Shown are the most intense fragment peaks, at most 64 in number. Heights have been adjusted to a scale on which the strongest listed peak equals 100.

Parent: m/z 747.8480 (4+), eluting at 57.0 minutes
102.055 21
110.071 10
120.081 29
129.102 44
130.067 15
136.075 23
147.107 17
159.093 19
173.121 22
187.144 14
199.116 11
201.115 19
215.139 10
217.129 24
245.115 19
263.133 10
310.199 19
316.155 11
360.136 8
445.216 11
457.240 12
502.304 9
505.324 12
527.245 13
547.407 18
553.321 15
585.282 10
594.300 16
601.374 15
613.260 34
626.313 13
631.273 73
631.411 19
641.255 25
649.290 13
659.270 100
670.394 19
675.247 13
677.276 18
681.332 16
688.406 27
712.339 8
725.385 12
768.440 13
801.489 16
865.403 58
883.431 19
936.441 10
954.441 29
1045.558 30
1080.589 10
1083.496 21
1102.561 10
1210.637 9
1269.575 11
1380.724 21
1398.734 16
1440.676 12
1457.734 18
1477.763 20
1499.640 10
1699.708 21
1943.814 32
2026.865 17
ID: KYPIVSIEDPFAEDDWEAW[Oxidation]SHFYK (75%)
Measured neutral mass: 2987.363 Da
Fragment assignments: 457.240 -> y3; 594.300 -> y4; 681.332 -> y5; 954.441 -> y7; 1083.496 -> y8; 1269.575 -> y9; 1499.640 -> y11; 1699.708 -> y13; 1943.814 -> y15; 502.304 -> b4; 601.374 -> b5; 688.406 -> b6; 801.489 -> b7; 1045.558 -> b9; 129.102 -> y1-H2O; 865.403 -> y6-H2O; 936.441 -> y7-H2O; 670.394 -> b6-H2O; 102.055 -> immonium E; 110.071 -> immonium H; 120.081 -> immonium F; 136.075 -> immonium Y; 159.093 -> immonium W

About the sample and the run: Digestion: trypsin.